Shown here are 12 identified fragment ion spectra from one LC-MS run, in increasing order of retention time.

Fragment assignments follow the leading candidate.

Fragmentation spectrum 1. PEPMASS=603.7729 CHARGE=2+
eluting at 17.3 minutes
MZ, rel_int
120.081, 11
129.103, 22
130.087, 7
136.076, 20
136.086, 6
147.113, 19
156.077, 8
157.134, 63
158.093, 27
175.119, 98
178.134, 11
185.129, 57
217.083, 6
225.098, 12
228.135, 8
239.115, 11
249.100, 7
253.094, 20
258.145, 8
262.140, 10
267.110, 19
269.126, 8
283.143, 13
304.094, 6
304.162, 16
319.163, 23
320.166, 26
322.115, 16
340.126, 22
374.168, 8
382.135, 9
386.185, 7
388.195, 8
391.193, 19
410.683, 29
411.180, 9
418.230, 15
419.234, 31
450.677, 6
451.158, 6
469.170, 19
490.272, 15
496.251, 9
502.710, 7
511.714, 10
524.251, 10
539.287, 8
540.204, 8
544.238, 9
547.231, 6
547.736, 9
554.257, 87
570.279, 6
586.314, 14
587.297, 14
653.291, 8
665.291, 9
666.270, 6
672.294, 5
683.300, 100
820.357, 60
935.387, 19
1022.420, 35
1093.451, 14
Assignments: {"y(1)+ +R": 175.119, "y(2)+ +E": 304.162, "y(3)+ +S": 391.193, "y(4)+ +Y": 554.257, "y(5)+ +E": 683.300, "y(6)+ +H": 820.357, "y(6)++": 410.683, "y(7)+ +D": 935.387, "y(8)+ +S": 1022.420, "y(8)++": 511.714, "y(9)+ +A": 1093.451, "y(9)++": 547.231, "b(2)+ +LA": 185.129, "b(5)+ +SDH": 524.251, "b(6)+ +E": 653.291, "y(1)-NH3+": 158.093, "y(3)-NH3+": 374.168, "y(5)-H2O+": 665.291, "y(5)-NH3+": 666.270, "y(8)-H2O++": 502.710, "a(2)+": 157.134, "a(5)+": 496.251, "int. SE": 217.083, "int. DH-CO": 225.098, "int. HE-CO": 239.115, "int. HE-H2O": 249.100, "int. DH": 253.094, "int. HE": 267.110, "int. SDH-H2O": 322.115, "int. SDH": 340.126, "int. DHE": 382.135, "int. SDHE": 469.170, "imm(Y)": 136.076}
Peptide matches: {"LASDHEYSER": 0.99}
Explained intensity: 71%
Neutral mass: 1205.531 Da
Residues whose order the peaks leave open: none

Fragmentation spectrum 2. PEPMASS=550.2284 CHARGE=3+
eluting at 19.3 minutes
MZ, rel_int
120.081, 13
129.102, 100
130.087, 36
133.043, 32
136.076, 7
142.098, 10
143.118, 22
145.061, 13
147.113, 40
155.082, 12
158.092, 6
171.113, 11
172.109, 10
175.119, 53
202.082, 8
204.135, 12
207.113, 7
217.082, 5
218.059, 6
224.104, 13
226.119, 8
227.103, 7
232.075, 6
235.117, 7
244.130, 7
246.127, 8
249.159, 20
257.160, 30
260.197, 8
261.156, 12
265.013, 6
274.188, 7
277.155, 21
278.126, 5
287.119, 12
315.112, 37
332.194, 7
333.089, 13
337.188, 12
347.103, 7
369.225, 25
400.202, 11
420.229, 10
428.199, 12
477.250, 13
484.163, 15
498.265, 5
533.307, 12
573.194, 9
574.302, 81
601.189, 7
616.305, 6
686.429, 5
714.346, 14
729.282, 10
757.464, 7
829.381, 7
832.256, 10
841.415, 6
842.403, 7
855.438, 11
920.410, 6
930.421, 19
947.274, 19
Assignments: {"y(1)+ +K": 147.113, "y(2)+ +L": 260.197, "y(3)+ +C[Carbamidomethyl]": 420.229, "y(4)+ +G": 477.250, "y(5)+ +P": 574.302, "b(2)+ +KD": 244.130, "b(6)+": 729.282, "y(1)-H2O+": 129.102, "y(1)-NH3+": 130.087, "b(2)-H2O+": 226.119, "b(2)-NH3+": 227.103, "int. PGC[Carbamidomethyl]": 315.112, "int. DGC[Carbamidomethyl]": 333.089, "int. C[Carbamidomethyl]AD": 347.103, "int. PGC[Carbamidomethyl]L": 428.199, "int. HC[Carbamidomethyl]AD": 484.163, "imm(C(cam))": 133.043}
Peptide matches: {"KDGC[Carbamidomethyl]MHC[Carbamidomethyl]ADPGC[Carbamidomethyl]LK": 0.99}
Explained intensity: 44%
Neutral mass: 1647.663 Da
Residues whose order the peaks leave open: K1-D2, G3-H6, C7-D9
Likely interfering peptide: AVTDSEEPPR, charge 2, m/z 550.76; its peaks: b(2)+ 171.113, y(1)+ 175.119, y(3)+ 369.225, y(4)+ 498.265, y(6)+ 714.346, y(8)+ 930.421

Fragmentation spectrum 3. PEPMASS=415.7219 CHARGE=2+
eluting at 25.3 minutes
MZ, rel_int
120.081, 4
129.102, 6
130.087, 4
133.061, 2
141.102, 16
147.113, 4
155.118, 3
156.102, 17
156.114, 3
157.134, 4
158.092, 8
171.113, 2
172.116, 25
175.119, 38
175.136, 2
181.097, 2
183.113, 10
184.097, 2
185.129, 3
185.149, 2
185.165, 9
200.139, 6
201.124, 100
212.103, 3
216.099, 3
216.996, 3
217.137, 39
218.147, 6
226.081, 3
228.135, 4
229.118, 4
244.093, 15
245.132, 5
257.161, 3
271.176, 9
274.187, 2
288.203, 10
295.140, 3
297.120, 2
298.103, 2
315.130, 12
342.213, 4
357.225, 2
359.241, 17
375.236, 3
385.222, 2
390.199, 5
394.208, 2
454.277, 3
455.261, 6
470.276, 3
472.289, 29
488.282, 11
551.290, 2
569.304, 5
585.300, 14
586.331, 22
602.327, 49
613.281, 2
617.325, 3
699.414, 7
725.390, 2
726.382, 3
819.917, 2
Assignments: {"y(1)+ +R": 175.119, "y(2)+ +I": 288.203, "y(3)+ +A": 359.241, "y(4)+ +E": 488.282, "y(5)+ +N": 602.327, "b(2)+ +DI": 229.118, "y(1)-NH3+": 158.092, "y(2)-NH3+": 271.176, "y(3)-NH3+": 342.213, "y(4)-H2O+": 470.276, "y(5)-NH3+": 585.300, "a(2)+": 201.124, "int. AI-CO": 157.134, "int. AI": 185.129, "int. IN-CO": 200.139, "int. NE-CO": 216.099, "int. NE-H2O": 226.081, "int. IN": 228.135, "int. NE": 244.093, "int. NEA-H2O": 297.120, "int. NEA": 315.130}
Peptide matches: {"DINEAIR": 0.99}
Explained intensity: 53%
Neutral mass: 829.429 Da
Residues whose order the peaks leave open: D1-I2
Likely interfering peptide: MLNPTVR, charge 2, m/z 415.73; its peaks: b(2)+ 245.132, y(2)+ 274.187, y(3)+ 375.236, y(4)+ 472.289, y(5)+ 586.331, y(6)+ 699.414

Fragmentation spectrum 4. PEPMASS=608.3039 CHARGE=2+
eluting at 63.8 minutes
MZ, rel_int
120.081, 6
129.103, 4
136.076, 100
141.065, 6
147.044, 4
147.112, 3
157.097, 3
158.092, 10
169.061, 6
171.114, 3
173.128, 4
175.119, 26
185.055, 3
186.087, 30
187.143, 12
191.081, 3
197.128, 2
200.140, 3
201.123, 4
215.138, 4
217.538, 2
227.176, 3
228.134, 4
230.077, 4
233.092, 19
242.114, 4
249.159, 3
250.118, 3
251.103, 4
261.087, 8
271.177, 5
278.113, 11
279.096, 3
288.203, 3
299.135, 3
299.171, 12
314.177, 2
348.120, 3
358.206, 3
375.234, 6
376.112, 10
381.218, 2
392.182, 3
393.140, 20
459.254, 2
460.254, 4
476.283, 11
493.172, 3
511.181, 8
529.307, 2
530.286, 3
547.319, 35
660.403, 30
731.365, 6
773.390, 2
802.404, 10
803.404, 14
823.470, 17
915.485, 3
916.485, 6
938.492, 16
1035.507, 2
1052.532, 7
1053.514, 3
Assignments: {"y(1)+ +R": 175.119, "y(2)+ +L": 288.203, "y(3)+ +S": 375.234, "y(4)+ +T": 476.283, "y(5)+ +A": 547.319, "y(6)+ +L": 660.403, "y(7)+ +Y": 823.470, "y(8)+ +D": 938.492, "y(9)+ +N": 1052.532, "b(2)+ +YN": 278.113, "b(3)+ +D": 393.140, "y(1)-NH3+": 158.092, "y(2)-NH3+": 271.177, "y(3)-NH3+": 358.206, "y(4)-NH3+": 459.254, "y(5)-H2O+": 529.307, "y(9)-NH3+": 1035.507, "b(2)-NH3+": 261.087, "b(3)-NH3+": 376.112, "a(2)+": 250.118, "int. SL-CO": 173.128, "int. SL": 201.123, "int. ND": 230.077, "int. DY-CO": 251.103, "int. DY": 279.096, "int. DYL": 392.182, "imm(Y)": 136.076}
Peptide matches: {"YNDYLATSLR": 0.99}
Explained intensity: 62%
Neutral mass: 1214.593 Da
Residues whose order the peaks leave open: none
Likely interfering peptide: ANLIAGVDEVGR, charge 2, m/z 607.33; its peaks: b(2)+ 186.087, b(3)+ 299.171, y(4)+ 460.254, y(7)+ 731.365, y(8)+ 802.404, y(9)+ 915.485

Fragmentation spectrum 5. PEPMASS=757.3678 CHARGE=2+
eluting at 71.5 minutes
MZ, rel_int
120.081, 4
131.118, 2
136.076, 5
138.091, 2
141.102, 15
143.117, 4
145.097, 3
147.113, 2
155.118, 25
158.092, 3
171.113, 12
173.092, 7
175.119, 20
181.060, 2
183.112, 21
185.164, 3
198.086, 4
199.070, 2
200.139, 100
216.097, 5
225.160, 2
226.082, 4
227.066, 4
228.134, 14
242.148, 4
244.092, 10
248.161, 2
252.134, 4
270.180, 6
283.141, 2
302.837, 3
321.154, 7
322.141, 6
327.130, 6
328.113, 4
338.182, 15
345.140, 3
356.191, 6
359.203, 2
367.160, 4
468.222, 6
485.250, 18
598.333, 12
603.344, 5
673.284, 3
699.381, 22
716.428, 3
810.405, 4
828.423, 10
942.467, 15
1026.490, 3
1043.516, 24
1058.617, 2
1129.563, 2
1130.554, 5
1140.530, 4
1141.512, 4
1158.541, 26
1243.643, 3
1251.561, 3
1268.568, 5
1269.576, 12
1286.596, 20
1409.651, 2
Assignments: {"y(1)+ +R": 175.119, "y(2)+ +Y": 338.182, "y(3)+ +F": 485.250, "y(4)+ +L": 598.333, "y(5)+ +T": 699.381, "y(6)+ +E": 828.423, "y(7)+ +N": 942.467, "y(8)+ +T": 1043.516, "y(9)+ +D": 1158.541, "y(10)+ +Q": 1286.596, "b(2)+ +NI": 228.134, "b(3)+ +Q": 356.191, "y(1)-NH3+": 158.092, "y(2)-NH3+": 321.154, "y(3)-NH3+": 468.222, "y(8)-NH3+": 1026.490, "y(9)-H2O+": 1140.530, "y(9)-NH3+": 1141.512, "y(10)-NH3+": 1269.576, "a(2)+": 200.139, "int. TN-H2O": 198.086, "int. TN": 216.097, "int. IQ": 242.148, "int. QD": 244.092, "int. QDT-H2O": 327.130, "int. QDT": 345.140, "imm(F)": 120.081, "imm(Y)": 136.076}
Peptide matches: {"NIQDTNETLFYR": 0.99}
Explained intensity: 67%
Neutral mass: 1512.721 Da
Residues whose order the peaks leave open: N1-I2

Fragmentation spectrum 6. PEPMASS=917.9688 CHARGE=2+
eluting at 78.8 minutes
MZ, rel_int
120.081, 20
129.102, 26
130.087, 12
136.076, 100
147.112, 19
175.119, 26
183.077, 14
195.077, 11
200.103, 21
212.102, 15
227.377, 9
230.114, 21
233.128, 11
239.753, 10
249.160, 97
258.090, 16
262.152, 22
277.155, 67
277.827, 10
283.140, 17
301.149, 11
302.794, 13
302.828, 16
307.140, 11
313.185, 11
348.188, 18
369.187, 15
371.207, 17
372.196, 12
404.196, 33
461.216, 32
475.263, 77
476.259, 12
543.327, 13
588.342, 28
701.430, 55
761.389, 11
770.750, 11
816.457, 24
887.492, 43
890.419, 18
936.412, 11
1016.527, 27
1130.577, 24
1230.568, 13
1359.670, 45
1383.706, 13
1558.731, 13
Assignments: {"y(1)+ +R": 175.119, "y(2)+ +S": 262.152, "y(5)+ +GGV": 475.263, "y(6)+ +I": 588.342, "y(7)+ +L": 701.430, "y(8)+ +D": 816.457, "y(9)+ +A": 887.492, "y(10)+ +E": 1016.527, "y(11)+ +N": 1130.577, "y(13)+ +TQ": 1359.670, "b(2)+ +YL": 277.155, "b(3)+ +A": 348.188, "b(11)-NH3+": 1230.568, "a(2)+": 249.160, "int. AQ": 200.103, "int. QT-H2O": 212.102, "int. QT": 230.114, "int. AQT-H2O": 283.140, "int. AQT": 301.149, "int. LAQ": 313.185, "imm(Y)": 136.076}
Peptide matches: {"YLAQTQNEADLIGGVSR": 0.99}
Explained intensity: 65%
Neutral mass: 1833.923 Da
Residues whose order the peaks leave open: Y1-L2, T5-Q6, G13-V15

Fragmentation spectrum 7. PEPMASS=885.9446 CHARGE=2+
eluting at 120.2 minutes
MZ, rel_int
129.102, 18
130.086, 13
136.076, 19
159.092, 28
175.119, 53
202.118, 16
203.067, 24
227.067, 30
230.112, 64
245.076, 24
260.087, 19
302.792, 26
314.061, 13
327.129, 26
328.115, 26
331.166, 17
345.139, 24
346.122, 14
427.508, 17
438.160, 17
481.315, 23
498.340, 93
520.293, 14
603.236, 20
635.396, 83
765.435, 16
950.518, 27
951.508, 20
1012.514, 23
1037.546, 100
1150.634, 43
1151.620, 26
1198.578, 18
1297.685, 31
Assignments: {"y(1)+ +R": 175.119, "y(4)+ +PII": 498.340, "y(5)+ +H": 635.396, "y(7)+ +WE": 950.518, "y(8)+ +S": 1037.546, "y(9)+ +I": 1150.634, "y(10)+ +F": 1297.685, "b(2)+ +ED": 245.076, "b(3)+ +T": 346.122, "y(4)-NH3+": 481.315, "b(2)-H2O+": 227.067, "b(3)-H2O+": 328.115, "b(5)-H2O+": 603.236, "int. TQ-CO": 202.118, "int. TQ": 230.112, "int. DTQ-H2O": 327.129, "int. DTQ": 345.139, "imm(W)": 159.092}
Peptide matches: {"EDTQFISWEHPIIR": 0.99}
Explained intensity: 71%
Neutral mass: 1769.875 Da
Residues whose order the peaks leave open: E1-D2, W8-E9, P11-I13

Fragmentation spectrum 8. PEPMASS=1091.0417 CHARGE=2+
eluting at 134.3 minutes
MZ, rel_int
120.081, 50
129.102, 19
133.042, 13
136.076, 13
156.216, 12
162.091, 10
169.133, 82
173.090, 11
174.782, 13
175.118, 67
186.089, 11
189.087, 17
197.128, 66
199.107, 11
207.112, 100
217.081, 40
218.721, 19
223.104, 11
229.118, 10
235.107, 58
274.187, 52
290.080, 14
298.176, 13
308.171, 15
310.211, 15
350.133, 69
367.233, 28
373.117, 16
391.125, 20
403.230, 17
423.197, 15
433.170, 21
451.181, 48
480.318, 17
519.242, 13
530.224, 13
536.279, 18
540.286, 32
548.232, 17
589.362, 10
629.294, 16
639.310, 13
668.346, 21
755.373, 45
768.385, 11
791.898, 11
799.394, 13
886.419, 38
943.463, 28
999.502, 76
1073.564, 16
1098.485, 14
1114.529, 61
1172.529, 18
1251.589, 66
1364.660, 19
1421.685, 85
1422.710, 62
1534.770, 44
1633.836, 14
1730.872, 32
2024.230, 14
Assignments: {"y(1)+ +R": 175.118, "y(2)+ +V": 274.187, "y(3)+ +E": 403.230, "y(4)+ +H": 540.286, "y(5)+ +Q": 668.346, "y(6)+ +S": 755.373, "y(7)+ +M": 886.419, "y(8)+ +L": 999.502, "y(9)+ +D": 1114.529, "y(10)+ +H": 1251.589, "y(11)+ +L": 1364.660, "y(12)+ +G": 1421.685, "y(13)+ +L": 1534.770, "y(14)+ +V": 1633.836, "y(15)+ +P": 1730.872, "b(2)+ +SF": 235.107, "b(3)+ +D": 350.133, "b(4)+ +T": 451.181, "b(5)+ +P": 548.232, "b(4)-H2O+": 433.170, "b(5)-H2O+": 530.224, "b(6)-H2O+": 629.294, "b(8)-H2O+": 799.394, "a(2)+": 207.112, "int. PV-CO": 169.133, "int. DT-CO": 189.087, "int. PV": 197.128, "int. TP": 199.107, "int. DT": 217.081, "int. DL": 229.118, "int. TPV": 298.176, "int. GLH": 308.171, "int. PVL": 310.211, "int. PVLG": 367.233, "int. GLHD": 423.197, "int. PVLGL": 480.318, "imm(F)": 120.081}
Peptide matches: {"SFDTPVLGLHDLMSQHEVR": 0.99}
Explained intensity: 77%
Neutral mass: 2180.069 Da
Residues whose order the peaks leave open: S1-F2

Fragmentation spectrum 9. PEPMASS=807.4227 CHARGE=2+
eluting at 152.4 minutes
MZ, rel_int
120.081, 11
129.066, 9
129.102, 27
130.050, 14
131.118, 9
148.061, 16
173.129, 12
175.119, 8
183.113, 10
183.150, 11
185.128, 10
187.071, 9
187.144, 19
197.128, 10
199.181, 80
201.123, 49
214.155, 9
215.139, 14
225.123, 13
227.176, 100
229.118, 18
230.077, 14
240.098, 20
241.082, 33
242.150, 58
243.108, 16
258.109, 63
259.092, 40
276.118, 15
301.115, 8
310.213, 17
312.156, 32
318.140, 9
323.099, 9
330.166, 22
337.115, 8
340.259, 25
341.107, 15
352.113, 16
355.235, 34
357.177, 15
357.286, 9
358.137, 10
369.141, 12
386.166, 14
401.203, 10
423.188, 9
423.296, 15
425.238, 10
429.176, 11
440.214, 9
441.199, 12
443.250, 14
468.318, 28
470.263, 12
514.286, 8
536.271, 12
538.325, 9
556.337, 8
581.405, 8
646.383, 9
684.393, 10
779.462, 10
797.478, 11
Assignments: {"y(1)+ +E": 148.061, "y(2)+ +Q": 276.118, "b(2)+ +LL": 227.176, "b(3)+ +L": 340.259, "b(4)+ +Q": 468.318, "b(5)+ +L": 581.405, "b(7)+ +DT": 797.478, "y(1)-H2O+": 130.050, "y(2)-H2O+": 258.109, "y(2)-NH3+": 259.092, "y(3)-H2O+": 386.166, "b(7)-H2O+": 779.462, "a(2)+": 199.181, "int. ADN": 301.115, "int. LDT-H2O": 312.156, "int. LDT": 330.166, "int. LLQ": 355.235, "int. QLD": 357.177, "int. DNQ": 358.137, "int. DTLA": 401.203, "int. ADNQ": 429.176, "int. LDTL": 443.250, "int. LQLD": 470.263}
Peptide matches: {"LLLQLDTLADNQQE": 0.99}
Explained intensity: 50%
Neutral mass: 1612.831 Da
Residues whose order the peaks leave open: D6-T7, L8-Q12

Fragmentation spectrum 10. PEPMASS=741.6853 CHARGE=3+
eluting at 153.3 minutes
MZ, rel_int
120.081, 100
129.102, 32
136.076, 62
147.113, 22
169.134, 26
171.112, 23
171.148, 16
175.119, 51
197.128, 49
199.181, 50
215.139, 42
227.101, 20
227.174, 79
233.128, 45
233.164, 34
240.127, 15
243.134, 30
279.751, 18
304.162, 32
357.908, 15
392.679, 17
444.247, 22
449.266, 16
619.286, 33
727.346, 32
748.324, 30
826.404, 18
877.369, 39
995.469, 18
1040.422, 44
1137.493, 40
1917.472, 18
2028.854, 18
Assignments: {"y(1)+ +R": 175.119, "y(2)+ +E": 304.162, "y(4)+ +WE": 619.286, "y(5)+ +E": 748.324, "y(6)+ +E": 877.369, "y(7)+ +Y": 1040.422, "y(8)+ +P": 1137.493, "b(2)+ +LE": 243.134, "b(6)+": 727.346, "b(7)+ +V": 826.404, "a(2)+": 215.139, "imm(F)": 120.081, "imm(Y)": 136.076}
Peptide matches: {"LEEAFHVFIPYEEWEER": 0.99}
Explained intensity: 50%
Neutral mass: 2222.034 Da
Residues whose order the peaks leave open: L1-E2, E3-H6, F8-I9, W14-E15

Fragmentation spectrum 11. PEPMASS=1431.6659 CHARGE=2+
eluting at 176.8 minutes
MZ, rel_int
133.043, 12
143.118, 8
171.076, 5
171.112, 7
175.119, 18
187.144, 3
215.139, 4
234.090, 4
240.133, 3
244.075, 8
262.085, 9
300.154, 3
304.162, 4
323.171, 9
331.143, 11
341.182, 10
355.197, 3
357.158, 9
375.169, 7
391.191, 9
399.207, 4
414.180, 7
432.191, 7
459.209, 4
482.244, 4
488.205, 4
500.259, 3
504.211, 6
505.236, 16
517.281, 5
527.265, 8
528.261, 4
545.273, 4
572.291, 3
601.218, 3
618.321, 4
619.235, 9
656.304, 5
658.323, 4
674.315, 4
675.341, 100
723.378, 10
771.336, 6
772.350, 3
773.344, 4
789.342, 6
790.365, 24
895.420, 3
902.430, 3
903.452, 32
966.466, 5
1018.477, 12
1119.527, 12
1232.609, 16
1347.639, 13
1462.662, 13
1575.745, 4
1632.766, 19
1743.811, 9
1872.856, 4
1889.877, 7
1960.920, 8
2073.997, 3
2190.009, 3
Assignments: {"y(1)+ +R": 175.119, "y(2)+ +E": 304.162, "y(3)+ +S": 391.191, "y(4)+ +N": 505.236, "y(5)+ +L": 618.321, "y(6)+ +G": 675.341, "y(7)+ +D": 790.365, "y(8)+ +I": 903.452, "y(9)+ +D": 1018.477, "y(10)+ +T": 1119.527, "y(11)+ +L": 1232.609, "y(12)+ +D": 1347.639, "y(13)+ +D": 1462.662, "y(14)+ +I": 1575.745, "y(15)+ +G": 1632.766, "y(17)+ +EQ": 1889.877, "y(18)+ +A": 1960.920, "y(19)+ +L": 2073.997, "b(2)+ +GI": 171.112, "b(3)+ +C[Carbamidomethyl]": 331.143, "b(4)+ +T": 432.191, "b(5)+ +L": 545.273, "b(6)+ +E": 674.315, "b(7)+ +D": 789.342, "b(8)+ +L": 902.430, "b(16)+": 1743.811, "y(4)-NH3+": 488.205, "y(7)-H2O+": 772.350, "y(7)-NH3+": 773.344, "y(17)-NH3+": 1872.856, "b(4)-H2O+": 414.180, "b(5)-H2O+": 527.265, "b(6)-H2O+": 656.304, "b(7)-H2O+": 771.336, "a(2)+": 143.118, "a(5)+": 517.281, "int. TL-CO": 187.144, "int. TL": 215.139, "int. C[Carbamidomethyl]T-CO": 234.090, "int. C[Carbamidomethyl]T-H2O": 244.075, "int. C[Carbamidomethyl]T": 262.085, "int. DLA": 300.154, "int. IC[Carbamidomethyl]T-H2O": 357.158, "int. IC[Carbamidomethyl]T": 375.169, "int. TLED": 459.209, "int. C[Carbamidomethyl]TLE": 504.211, "imm(C(cam))": 133.043}
Peptide matches: {"GIC[Carbamidomethyl]TLEDLAEQGIDDLTDIDGLNSER": 0.99}
Explained intensity: 85%
Neutral mass: 2861.317 Da
Residues whose order the peaks leave open: G1-I2, E10-Q11

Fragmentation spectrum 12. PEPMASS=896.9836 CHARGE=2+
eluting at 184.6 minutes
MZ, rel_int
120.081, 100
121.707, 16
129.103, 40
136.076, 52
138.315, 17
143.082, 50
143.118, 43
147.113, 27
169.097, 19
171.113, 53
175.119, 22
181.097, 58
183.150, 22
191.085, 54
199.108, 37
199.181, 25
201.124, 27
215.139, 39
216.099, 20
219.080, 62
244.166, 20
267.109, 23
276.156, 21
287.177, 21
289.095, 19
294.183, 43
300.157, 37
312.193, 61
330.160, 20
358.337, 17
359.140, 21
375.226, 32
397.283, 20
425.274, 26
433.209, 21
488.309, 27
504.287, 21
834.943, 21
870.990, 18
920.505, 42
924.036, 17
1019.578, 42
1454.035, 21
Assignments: {"y(1)+ +K": 147.113, "y(2)+ +E": 276.156, "y(3)+ +V": 375.226, "y(4)+ +L": 488.309, "y(8)+": 920.505, "y(9)+ +V": 1019.578, "b(2)+ +SM": 219.080, "y(1)-H2O+": 129.103, "a(2)+": 191.085, "int. PTL-H2O": 294.183, "int. PTL": 312.193, "int. PTLL": 425.274, "int. GDFI": 433.209, "imm(F)": 120.081}
Peptide matches: {"SMMPTLLVGDFILVEK": 0.90}
Explained intensity: 43%
Neutral mass: 1791.953 Da
Residues whose order the peaks leave open: S1-M2, M3-L7, G9-I12

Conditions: The study's record names Candida albicans and Proteus mirabilis HI4320. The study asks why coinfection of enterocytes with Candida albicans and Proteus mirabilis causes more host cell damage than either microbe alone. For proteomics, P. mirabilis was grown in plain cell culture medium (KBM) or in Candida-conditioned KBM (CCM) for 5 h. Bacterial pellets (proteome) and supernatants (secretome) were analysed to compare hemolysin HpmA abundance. Recorded for this sample: strain: HI4320; medium: KBM cell culture medium; treatment: none (unconditioned medium); time: 5 h. The protease used was trypsin. Instrument: Q Exactive HF.